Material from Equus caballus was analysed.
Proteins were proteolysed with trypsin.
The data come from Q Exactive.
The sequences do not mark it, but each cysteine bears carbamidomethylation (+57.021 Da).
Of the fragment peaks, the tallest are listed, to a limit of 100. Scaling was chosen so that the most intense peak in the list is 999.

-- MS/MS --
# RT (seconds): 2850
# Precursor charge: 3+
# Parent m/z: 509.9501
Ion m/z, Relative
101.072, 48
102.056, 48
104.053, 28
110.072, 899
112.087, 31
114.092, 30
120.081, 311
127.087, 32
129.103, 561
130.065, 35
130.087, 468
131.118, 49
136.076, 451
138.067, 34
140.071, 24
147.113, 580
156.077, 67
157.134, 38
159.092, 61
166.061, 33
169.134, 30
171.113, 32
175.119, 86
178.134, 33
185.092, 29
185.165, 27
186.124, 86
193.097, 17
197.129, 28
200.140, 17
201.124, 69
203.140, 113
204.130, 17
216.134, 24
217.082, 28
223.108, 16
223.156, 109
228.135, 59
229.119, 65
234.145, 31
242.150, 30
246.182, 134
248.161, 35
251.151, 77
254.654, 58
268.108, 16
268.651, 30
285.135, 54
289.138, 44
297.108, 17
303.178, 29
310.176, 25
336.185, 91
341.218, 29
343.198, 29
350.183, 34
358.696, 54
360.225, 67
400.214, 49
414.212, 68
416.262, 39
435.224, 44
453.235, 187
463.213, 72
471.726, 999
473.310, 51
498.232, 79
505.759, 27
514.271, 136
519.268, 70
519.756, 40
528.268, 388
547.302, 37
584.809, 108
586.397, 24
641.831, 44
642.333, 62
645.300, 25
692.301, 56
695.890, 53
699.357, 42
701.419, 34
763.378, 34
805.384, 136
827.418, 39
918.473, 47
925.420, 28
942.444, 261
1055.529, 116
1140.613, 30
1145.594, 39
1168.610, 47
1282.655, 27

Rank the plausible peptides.
HLREYQDLLNVK - 0.99

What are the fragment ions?
101.072  Imm-Q
102.056  Imm-E
110.072  Imm-H
112.087  Imm-R-NH3
129.103  y1-H2O
130.087  y1-NH3
136.076  Imm-Y
147.113  y1
200.140  internal LN-CO
201.124  internal DL-CO
204.130  b3^2
223.156  a2
228.135  internal LN
229.119  internal DL
246.182  y2
251.151  b2
268.651  b4^2
341.218  internal LLN
343.198  y3-NH3
350.183  b5^2
360.225  y3
414.212  b6^2
463.213  b7-NH3^2
471.726  b7^2
473.310  y4
519.268  b4-NH3
519.756  b8-NH3^2
528.268  b8^2
584.809  b9^2
586.397  y5
641.831  b10^2
642.333  b10^2 iso1
695.890  y11^2
699.357  b5
701.419  y6
827.418  b6
925.420  b7-NH3
942.444  b7
1055.529  b8
1140.613  a9
1168.610  b9
1282.655  b10